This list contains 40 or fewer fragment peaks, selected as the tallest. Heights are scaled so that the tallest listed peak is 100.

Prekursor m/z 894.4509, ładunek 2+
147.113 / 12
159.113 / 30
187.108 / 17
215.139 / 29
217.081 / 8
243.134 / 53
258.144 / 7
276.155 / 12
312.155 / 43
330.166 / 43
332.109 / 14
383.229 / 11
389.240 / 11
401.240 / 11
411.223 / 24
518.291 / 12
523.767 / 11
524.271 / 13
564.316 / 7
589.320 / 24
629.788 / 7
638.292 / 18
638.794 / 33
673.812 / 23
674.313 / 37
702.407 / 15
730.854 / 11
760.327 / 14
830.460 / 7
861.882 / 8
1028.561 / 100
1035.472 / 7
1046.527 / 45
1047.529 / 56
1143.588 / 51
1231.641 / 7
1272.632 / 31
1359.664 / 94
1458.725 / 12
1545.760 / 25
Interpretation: LESVSEDPTQLAEIEK
Match probability: 0.99
Competing matches: none in contention
Modifications: none
Formula: C76H126N18O31
Calculated monoisotopic mass: 1786.8836 Da
Source protein: N-terminal kinase-like protein (Scyl1, Q5M9F8)
Protein positions: 537-552
Precursor neutral mass: 1786.887 Da
Labelled peaks:
147.113 / 12 y1
159.113 / 30 internal-SV-CO
187.108 / 17 internal-SV
215.139 / 29 a2
217.081 / 8 internal-ES
243.134 / 53 b2
258.144 / 7 y2-H2O
276.155 / 12 y2
312.155 / 43 b3-H2O
330.166 / 43 b3
332.109 / 14 internal-SED
383.229 / 11 n/a
389.240 / 11 y3
401.240 / 11 n/a
411.223 / 24 b4-H2O
518.291 / 12 n/a
523.767 / 11 n/a
524.271 / 13 n/a
564.316 / 7 n/a
589.320 / 24 y5
629.788 / 7 n/a
638.292 / 18 n/a
638.794 / 33 n/a
673.812 / 23 n/a
674.313 / 37 n/a
702.407 / 15 y6
730.854 / 11 n/a
760.327 / 14 n/a
830.460 / 7 y7
861.882 / 8 n/a
1028.561 / 100 y9
1035.472 / 7 n/a
1046.527 / 45 n/a
1047.529 / 56 n/a
1143.588 / 51 y10
1231.641 / 7 n/a
1272.632 / 31 y11
1359.664 / 94 y12
1458.725 / 12 y13
1545.760 / 25 y14

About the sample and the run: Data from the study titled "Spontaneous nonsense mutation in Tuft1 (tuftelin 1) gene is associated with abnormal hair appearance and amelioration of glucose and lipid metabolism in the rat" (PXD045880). In terms of species, the sample is from Rattus norvegicus. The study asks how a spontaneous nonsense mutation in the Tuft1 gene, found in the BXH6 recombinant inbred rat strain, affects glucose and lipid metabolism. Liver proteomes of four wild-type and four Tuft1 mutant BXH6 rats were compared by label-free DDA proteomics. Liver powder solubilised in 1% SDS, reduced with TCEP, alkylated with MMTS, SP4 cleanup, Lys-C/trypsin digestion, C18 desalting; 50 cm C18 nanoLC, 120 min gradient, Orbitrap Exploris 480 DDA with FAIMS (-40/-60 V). Recorded for this sample: strain: BXH6 recombinant inbred; material: liver; genotype: Tuft1 nonsense mutant. Protease for the digest: trypsin. Instrument and fragmentation method: Orbitrap Exploris 480, HCD.